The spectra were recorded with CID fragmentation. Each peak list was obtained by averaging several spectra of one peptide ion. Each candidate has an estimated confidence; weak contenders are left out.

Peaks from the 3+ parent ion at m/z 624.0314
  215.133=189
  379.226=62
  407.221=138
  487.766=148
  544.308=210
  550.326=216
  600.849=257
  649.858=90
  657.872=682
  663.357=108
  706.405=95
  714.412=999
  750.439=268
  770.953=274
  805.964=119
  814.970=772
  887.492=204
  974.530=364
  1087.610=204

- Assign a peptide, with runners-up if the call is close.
  EISLLNLLSHSIYIVR [0.99]

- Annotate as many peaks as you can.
  550.326 [y4]; 750.439 [y6]; 887.492 [y7]; 974.530 [y8]; 487.766 [y8^2]; 1087.610 [y9]; 544.308 [y9^2]; 600.849 [y10^2]; 657.872 [y11^2]; 714.412 [y12^2]; 770.953 [y13^2]; 215.133 [a2]

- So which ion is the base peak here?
  The peak at m/z 714.412 comes from y12^2, that is, the last 12 residues (LNLLSHSIYIVR), charge 2+.

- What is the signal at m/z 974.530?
  You are looking at y8 at m/z 974.530, which corresponds to the last 8 residues (SHSIYIVR), charge 1+.